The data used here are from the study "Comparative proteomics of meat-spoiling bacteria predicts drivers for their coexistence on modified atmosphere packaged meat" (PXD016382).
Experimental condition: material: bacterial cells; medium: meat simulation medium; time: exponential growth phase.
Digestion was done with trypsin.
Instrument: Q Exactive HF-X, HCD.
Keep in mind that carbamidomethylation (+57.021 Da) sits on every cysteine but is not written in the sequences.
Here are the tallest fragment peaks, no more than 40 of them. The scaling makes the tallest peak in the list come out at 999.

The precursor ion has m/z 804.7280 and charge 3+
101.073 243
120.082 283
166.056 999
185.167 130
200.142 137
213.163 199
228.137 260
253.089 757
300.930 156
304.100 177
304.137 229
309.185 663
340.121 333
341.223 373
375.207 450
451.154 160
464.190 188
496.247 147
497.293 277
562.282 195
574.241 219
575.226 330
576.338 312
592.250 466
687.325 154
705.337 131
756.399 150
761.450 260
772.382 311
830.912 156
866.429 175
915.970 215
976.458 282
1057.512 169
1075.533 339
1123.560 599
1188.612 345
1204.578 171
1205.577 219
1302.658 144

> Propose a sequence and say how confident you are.
1. RINEFNSDVLNDKDAVIESSM[+15.9949] 0.99

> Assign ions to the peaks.
y1 (166.056) | y2 (253.089) | b10 (1188.612) | b9 (1075.533) | y3 (340.121) | immonium F (120.082) | b8 (976.458) | b16(2+) (915.970) | b15(2+) (866.429) | b9-18 (1057.512) | y4-18 (451.154) | b14(2+) (830.912) | b6-18 (756.399) | b11 (1302.658)

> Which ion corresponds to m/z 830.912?
m/z 830.912 is assigned as b14(2+), that is, the first 14 residues (RINEFNSDVLNDKD), charge 2+.

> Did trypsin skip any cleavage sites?
2, located after R1 and K13.

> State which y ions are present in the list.
y1, y2 and y3.

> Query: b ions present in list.
b8, b9, b10, b11, b14, b15 and b16.